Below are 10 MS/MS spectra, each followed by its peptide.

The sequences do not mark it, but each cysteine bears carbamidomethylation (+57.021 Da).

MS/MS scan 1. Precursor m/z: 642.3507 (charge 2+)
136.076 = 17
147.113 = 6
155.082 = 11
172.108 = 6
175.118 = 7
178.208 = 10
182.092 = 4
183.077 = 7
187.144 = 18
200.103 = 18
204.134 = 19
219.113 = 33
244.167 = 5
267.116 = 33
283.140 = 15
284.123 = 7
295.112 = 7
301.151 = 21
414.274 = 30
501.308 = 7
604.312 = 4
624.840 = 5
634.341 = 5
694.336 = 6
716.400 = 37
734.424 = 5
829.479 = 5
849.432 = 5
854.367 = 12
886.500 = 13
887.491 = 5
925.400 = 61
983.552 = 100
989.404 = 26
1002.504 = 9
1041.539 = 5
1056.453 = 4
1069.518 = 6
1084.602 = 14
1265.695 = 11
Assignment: QATPGISQSPLGK, probability 99%
Modifications: none; Calculated monoisotopic mass: 1282.6881 Da; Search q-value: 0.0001; Neutral mass: 1282.687 Da; Residues the ladder does not order: Q1-A2, S7-Q8, P10-L11
Explained peaks:
147.113 y1
155.082 internal PG
172.108 a2
182.092 b2-H2O
183.077 b2-NH3
200.103 b2
204.134 y2
283.140 b3-H2O
284.123 b3-NH3
301.151 b3
414.274 y4
501.308 y5
716.400 y7
829.479 y8
886.500 y9
983.552 y10
1084.602 y11

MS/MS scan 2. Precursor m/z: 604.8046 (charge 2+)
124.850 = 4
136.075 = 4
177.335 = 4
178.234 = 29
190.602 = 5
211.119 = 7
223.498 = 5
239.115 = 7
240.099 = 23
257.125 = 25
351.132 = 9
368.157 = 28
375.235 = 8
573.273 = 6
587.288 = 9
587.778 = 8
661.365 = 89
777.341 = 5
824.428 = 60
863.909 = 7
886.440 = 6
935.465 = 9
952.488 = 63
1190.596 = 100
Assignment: QQQYGGATSIR, probability 90%
Modifications: none; Calculated monoisotopic mass: 1207.5945 Da; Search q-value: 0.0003; Neutral mass: 1207.595 Da; Residues the ladder does not order: G5-T8, S9-R11
Explained peaks:
136.075 immonium Y
239.115 b2-H2O
240.099 b2-NH3
257.125 b2
368.157 b3-NH3
375.235 y3
661.365 y7
824.428 y8
935.465 y9-NH3
952.488 y9

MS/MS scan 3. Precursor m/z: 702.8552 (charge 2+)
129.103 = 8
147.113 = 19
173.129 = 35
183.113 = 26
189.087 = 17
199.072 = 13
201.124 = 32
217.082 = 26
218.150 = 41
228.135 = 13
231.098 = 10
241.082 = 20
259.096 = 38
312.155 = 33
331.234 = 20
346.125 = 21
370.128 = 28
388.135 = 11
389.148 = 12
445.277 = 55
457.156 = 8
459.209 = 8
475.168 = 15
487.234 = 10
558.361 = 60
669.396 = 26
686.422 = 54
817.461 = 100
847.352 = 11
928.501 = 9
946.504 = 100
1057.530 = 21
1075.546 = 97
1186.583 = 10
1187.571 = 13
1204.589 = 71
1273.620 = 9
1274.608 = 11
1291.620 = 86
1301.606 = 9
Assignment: LSEEEMQLNIAK, probability 99%
Modifications: none; Calculated monoisotopic mass: 1403.6966 Da; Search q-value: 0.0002; Neutral mass: 1403.696 Da; Residues the ladder does not order: none
Explained peaks:
129.103 y1-H2O
147.113 y1
173.129 a2
183.113 b2-H2O
189.087 internal SE-CO
199.072 internal SE-H2O
201.124 b2
217.082 internal SE
218.150 y2
228.135 internal LN
312.155 b3-H2O
331.234 y3
346.125 internal SEE
388.135 internal EEE
389.148 internal EMQ
445.277 y4
459.209 b4
475.168 internal SEEE
487.234 internal MQLN
558.361 y5
669.396 y6-NH3
686.422 y6
817.461 y7
847.352 b7
928.501 y8-H2O
946.504 y8
1057.530 y9-H2O
1075.546 y9
1186.583 y10-H2O
1187.571 b10
1204.589 y10
1273.620 y11-H2O
1291.620 y11

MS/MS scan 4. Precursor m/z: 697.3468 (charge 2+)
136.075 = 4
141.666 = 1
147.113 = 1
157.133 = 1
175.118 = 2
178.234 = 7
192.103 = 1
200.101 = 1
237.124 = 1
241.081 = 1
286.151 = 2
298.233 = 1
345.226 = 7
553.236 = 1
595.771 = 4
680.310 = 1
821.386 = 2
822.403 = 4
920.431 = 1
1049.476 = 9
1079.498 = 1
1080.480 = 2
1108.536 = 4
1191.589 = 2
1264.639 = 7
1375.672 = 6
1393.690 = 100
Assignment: ERFMELQDAVR, probability 90%
Modifications: none; Calculated monoisotopic mass: 1392.6820 Da; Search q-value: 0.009; Neutral mass: 1392.679 Da; Residues the ladder does not order: F3-D8, A9-V10
Explained peaks:
175.118 y1
286.151 b2
345.226 y3
1049.476 b8
1108.536 y9
1264.639 y10
1393.690 prec

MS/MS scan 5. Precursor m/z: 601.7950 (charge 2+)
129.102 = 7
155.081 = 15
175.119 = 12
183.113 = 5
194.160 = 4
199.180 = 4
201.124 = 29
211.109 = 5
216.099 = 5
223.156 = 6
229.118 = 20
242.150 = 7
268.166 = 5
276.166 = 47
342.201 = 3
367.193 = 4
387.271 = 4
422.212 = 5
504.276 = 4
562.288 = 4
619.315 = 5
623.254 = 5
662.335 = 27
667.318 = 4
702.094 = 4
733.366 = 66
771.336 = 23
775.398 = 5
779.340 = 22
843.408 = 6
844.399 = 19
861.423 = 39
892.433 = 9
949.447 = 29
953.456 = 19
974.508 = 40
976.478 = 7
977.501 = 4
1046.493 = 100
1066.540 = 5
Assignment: GVPGICDIDTR, probability 99%
Modifications: only the fixed ones; Calculated monoisotopic mass: 1201.5761 Da; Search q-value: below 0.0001; Neutral mass: 1201.575 Da; Residues the ladder does not order: G1-V2, I8-D9
Explained peaks:
129.102 a2
175.119 y1
268.166 internal PGI
276.166 y2
504.276 y4
619.315 y5
779.340 y6
892.433 y7
949.447 y8
1046.493 y9

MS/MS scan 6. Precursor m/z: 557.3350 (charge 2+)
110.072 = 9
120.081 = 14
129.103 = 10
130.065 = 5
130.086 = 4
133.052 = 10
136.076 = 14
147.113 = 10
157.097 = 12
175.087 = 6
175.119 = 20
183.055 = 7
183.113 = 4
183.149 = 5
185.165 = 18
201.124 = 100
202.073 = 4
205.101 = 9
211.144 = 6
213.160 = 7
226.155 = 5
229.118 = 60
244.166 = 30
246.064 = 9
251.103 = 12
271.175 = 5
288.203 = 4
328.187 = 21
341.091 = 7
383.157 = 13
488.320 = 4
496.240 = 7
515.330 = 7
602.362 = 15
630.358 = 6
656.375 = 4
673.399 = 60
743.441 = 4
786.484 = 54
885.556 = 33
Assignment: DIVIANTVIR, probability 99%
Modifications: none; Calculated monoisotopic mass: 1112.6554 Da; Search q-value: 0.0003; Neutral mass: 1112.655 Da; Residues the ladder does not order: D1-I2, T7-V8
Explained peaks:
175.119 y1
185.165 internal IV-CO
201.124 a2
213.160 internal IV
229.118 b2
271.175 y2-NH3
288.203 y2
328.187 b3
488.320 y4
602.362 y5
656.375 y6-NH3
673.399 y6
786.484 y7
885.556 y8

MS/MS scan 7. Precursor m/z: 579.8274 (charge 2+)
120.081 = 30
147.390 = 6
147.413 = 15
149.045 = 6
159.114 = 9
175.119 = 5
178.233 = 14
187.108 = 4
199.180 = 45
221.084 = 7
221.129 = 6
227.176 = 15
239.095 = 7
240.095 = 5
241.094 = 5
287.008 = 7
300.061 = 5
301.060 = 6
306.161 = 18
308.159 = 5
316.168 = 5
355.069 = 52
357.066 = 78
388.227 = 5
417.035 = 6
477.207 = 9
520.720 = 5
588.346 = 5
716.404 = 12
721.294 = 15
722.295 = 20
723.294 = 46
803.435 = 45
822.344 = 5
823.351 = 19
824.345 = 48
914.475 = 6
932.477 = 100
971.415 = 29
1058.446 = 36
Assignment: LIESGATVNVR, probability 99%
Modifications: none; Calculated monoisotopic mass: 1157.6404 Da; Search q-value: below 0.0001; Neutral mass: 1157.640 Da; Residues the ladder does not order: G5-A6, T7-V8, N9-V10
Explained peaks:
175.119 y1
199.180 a2
227.176 b2
388.227 y3
588.346 y5
716.404 y7
803.435 y8
914.475 y9-H2O
932.477 y9

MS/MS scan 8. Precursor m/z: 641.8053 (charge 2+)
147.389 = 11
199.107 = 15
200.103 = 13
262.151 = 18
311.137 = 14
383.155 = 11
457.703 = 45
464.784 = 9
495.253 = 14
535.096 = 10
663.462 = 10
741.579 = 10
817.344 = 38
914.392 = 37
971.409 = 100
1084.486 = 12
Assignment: TPIGPPNNDDSR, probability 90%
Modifications: none; Calculated monoisotopic mass: 1281.5949 Da; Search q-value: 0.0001; Neutral mass: 1281.596 Da; Residues the ladder does not order: T1-P2, P6-D10, S11-R12
Explained peaks:
199.107 b2
262.151 y2
457.703 y8(2+)
817.344 y7
914.392 y8
971.409 y9
1084.486 y10

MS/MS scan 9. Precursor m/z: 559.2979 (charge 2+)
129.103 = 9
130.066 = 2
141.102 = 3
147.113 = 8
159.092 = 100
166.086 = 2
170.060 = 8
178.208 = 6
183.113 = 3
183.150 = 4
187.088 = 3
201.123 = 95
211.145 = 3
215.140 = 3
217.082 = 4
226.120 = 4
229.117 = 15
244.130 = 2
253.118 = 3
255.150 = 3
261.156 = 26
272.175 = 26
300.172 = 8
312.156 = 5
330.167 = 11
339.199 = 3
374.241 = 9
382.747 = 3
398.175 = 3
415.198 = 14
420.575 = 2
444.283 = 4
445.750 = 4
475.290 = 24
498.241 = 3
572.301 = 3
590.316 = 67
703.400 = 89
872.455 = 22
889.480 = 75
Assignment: DLWIDTLNK, probability 99%
Modifications: none; Calculated monoisotopic mass: 1116.5815 Da; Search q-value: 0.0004; Neutral mass: 1116.581 Da; Residues the ladder does not order: D1-L2
Explained peaks:
129.103 y1-H2O
147.113 y1
159.092 immonium W
201.123 a2
215.140 internal TL
217.082 internal DT
229.117 b2
244.130 y2-NH3
261.156 y2
272.175 internal LW-CO
300.172 internal LW
312.156 internal IDT-H2O
330.167 internal IDT
374.241 y3
415.198 b3
475.290 y4
572.301 y5-H2O
590.316 y5
703.400 y6
872.455 y7-NH3
889.480 y7

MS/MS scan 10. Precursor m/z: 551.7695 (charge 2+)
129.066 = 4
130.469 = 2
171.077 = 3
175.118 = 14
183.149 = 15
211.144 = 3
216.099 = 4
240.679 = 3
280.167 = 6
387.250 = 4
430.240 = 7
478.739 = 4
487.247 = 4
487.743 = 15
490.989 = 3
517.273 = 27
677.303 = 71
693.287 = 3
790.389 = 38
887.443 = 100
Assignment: GASPLCSPSAR, probability 99%
Modifications: only the fixed ones; Calculated monoisotopic mass: 1101.5237 Da; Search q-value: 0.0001; Neutral mass: 1101.524 Da; Residues the ladder does not order: G1-A2, P8-A10
Explained peaks:
129.066 b2
175.118 y1
183.149 internal PL-CO
211.144 internal PL
216.099 b3
430.240 y4
478.739 y9-H2O(2+)
487.743 y9(2+)
517.273 y5
677.303 y6
790.389 y7
887.443 y8

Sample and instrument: The study's record names Spodoptera frugiperda and Trichoplusia ni. Proteins were proteolysed with trypsin. Where isotope peaks gave a fragment's charge, it was converted to its singly charged m/z.